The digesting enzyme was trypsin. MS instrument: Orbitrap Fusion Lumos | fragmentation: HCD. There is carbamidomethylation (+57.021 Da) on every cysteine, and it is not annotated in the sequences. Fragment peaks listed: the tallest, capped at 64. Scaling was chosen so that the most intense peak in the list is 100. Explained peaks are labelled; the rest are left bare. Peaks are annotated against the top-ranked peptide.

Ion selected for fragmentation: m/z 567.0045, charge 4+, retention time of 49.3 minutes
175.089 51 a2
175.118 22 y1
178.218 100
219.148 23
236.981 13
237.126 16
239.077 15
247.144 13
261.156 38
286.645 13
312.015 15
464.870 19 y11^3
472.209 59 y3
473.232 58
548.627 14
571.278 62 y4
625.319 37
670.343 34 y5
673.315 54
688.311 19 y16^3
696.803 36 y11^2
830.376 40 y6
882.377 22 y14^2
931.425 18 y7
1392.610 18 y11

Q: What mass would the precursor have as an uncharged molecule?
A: It comes to 2263.989 Da, via (m/z − 1.00728) × 4.

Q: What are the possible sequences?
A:
  AMGK[GG]AYHPGCFTCVVCHR | firm

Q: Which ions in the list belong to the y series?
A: y1, y3, y4, y5, y6, y7, y11, y14 and y16.